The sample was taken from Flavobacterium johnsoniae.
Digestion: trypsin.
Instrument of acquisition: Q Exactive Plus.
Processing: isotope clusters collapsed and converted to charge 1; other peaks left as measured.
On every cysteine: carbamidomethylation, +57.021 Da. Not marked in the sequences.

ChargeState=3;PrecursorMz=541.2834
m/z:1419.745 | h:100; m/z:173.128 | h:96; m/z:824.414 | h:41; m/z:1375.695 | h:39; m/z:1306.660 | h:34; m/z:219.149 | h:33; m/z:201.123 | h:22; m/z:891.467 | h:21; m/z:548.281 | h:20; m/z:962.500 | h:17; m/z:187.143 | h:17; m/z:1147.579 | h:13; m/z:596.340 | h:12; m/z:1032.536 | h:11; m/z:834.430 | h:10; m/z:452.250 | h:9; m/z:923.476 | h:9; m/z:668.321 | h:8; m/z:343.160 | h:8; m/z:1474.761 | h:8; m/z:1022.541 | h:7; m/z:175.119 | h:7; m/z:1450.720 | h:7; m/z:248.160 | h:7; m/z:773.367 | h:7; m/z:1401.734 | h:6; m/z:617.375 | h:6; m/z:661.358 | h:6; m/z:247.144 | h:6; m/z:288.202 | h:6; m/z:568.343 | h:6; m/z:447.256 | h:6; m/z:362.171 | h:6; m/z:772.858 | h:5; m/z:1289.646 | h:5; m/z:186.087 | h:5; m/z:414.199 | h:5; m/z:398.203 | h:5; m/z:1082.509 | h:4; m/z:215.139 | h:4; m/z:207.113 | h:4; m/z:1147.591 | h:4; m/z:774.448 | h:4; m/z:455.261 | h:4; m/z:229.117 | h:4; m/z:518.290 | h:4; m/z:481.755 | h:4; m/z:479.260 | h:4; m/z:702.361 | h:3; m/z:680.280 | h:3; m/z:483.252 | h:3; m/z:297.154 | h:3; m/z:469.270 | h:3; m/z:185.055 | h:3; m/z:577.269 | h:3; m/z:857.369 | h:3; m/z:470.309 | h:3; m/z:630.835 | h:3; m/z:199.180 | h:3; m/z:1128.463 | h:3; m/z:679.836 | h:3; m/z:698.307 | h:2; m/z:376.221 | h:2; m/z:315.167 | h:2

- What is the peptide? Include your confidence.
  FVDLNAAGSAKPFER
Confidence: firm

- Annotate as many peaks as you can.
  y1 175.119
a2 219.149
b2 247.144
int(DLN) 343.160
b3 362.171
int(DLNA) 414.199
y9++ 481.755
y4 548.281
y12++ 630.835
y13-NH3++ 679.836
y8 891.467
y9 962.500
y11 1147.591
y13 1375.695
y14 1474.761

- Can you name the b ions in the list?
  b2 and b3.

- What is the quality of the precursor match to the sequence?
  We calculate m/z 541.2826, so the error is +1.5 ppm.